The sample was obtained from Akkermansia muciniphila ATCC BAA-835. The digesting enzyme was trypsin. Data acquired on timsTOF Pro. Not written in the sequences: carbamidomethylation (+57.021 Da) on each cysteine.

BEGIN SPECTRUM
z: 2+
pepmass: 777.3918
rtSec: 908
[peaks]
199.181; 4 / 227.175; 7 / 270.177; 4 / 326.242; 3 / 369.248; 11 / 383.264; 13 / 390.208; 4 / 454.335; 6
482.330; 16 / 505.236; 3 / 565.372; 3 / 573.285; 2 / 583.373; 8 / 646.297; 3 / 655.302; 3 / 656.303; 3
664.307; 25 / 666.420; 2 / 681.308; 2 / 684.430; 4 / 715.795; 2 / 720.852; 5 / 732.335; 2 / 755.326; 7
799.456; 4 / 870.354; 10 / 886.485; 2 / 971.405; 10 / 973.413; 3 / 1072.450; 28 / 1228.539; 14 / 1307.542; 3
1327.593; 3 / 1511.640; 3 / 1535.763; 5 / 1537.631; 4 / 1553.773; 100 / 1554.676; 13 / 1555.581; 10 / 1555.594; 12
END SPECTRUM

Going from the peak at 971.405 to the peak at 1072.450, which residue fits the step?
Difference 101.045, in line with threonine (T) (residue mass 101.048).

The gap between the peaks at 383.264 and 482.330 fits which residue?
Measured gap 99.066 versus residue mass 99.068: a match to valine (V).

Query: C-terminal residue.
That is arginine (R).

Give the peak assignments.
ion	m/z
a2	199.181
b2	227.175
b3	326.242
int. IVGV	369.248
b4	383.264
y3	390.208
a5	454.335
b5	482.330
y4	505.236
b6-H2O	565.372
b6	583.373
y12-H2O^2	655.302
y12^2	664.307
b7-H2O	666.420
b7	684.430
y13^2	720.852
y6	755.326
b8	799.456
y7	870.354
b9	886.485
y8	971.405
y9	1072.450
y11	1228.539
y12	1327.593
p	1553.773

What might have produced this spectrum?
LIVGVTTDSYDQSR
Probability: 0.99

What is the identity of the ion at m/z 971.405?
m/z 971.405 is assigned as y8, that is, the last 8 residues (TDSYDQSR), charge 1+.

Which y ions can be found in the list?
y3, y4, y6, y7, y8, y9, y11, y12 and y13.

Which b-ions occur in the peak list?
b2, b3, b4, b5, b6, b7, b8 and b9.